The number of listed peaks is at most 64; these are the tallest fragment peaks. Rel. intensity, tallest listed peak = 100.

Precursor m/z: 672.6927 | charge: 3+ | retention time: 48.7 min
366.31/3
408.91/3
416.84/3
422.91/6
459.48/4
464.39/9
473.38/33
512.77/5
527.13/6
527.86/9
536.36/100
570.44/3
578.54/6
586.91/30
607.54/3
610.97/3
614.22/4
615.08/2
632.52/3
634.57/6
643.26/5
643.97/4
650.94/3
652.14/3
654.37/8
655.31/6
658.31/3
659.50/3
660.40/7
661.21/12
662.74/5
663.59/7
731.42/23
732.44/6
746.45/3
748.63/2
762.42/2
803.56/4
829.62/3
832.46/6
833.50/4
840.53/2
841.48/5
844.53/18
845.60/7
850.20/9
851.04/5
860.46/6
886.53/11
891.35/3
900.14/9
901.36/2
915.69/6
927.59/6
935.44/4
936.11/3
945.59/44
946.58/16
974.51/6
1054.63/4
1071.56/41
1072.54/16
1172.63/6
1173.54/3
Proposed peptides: {"IRGGFTVITPNGGENWVAK": 0.99}
Elemental formula: C91H142N26O26
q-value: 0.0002
Neutral mass: 2015.056 Da
Fragment annotation: y(6) (746.45) | y(7) +G (803.56) | y(8) +G (860.46) | y(9) +N (974.51) | y(10) +P (1071.56) | y(10)++ (536.36) | y(11) +T (1172.63) | y(11)++ (586.91) | b(6) (632.52) | b(7) +V (731.42) | b(8) +I (844.53) | b(9) +T (945.59) | b(9)++ (473.38) | b(12)++ +PNG (607.54) | b(16)++ (850.20) | b(17)++ +V (900.14) | b(9)-H2O++ (464.39) | b(7) isotope (732.44) | b(9) isotope (946.58) | y(10) isotope (1072.54) | y(11) isotope (1173.54)

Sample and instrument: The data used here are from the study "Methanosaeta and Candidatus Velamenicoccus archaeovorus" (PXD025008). Recorded for this sample: run type: fraction series; organism: Methanosaeta and Candidatus Velamenicoccus archaeovorus (enrichment culture); material: cells; medium: methanogenic medium with limonene as carbon source; extract: 10 000 S pellet (10kS cells); fraction: gel slice 01. The peptides come from proteins digested with trypsin. Mass spectrometer LTQ Orbitrap Velos, fragmentation CID. Fragment tolerance: 0.5 m/z.